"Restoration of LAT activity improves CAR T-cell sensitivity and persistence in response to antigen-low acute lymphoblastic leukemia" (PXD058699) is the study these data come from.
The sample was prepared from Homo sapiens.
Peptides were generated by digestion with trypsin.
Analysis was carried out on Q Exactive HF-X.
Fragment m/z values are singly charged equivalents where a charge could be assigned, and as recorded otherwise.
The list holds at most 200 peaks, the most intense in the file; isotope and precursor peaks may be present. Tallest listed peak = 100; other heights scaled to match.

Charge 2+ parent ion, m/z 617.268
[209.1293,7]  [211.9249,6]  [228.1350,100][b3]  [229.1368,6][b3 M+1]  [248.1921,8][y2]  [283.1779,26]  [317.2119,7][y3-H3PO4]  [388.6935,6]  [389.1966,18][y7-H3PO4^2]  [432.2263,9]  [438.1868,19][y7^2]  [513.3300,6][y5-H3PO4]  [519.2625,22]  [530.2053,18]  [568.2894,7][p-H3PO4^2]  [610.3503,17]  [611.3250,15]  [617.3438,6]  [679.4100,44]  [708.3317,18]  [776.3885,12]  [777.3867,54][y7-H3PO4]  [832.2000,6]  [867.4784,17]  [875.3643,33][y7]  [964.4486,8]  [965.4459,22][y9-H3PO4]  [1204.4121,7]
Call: AVGMPS[+79.9663]PVS[+79.9663]PK[+4.0251]
Posterior probability: 99%
Other contenders: none
Mods: phosphorylation on S6, phosphorylation on S9 and a SILAC label on K11; Elemental formula: C47H78[2H]4N12O20P2S; Monoisotopic mass: 1232.5215 Da; Backbone bonds with an ion: 3 of 10; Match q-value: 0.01; Protein: AF4/FMR2 family member 4 (AFF4, Q9UHB7); Location: 1050-1060; Organism: Homo sapiens; Precursor neutral mass: 1232.521 Da; Order not fixed by the main ion series: A1-G3, P5-S9, P10-K11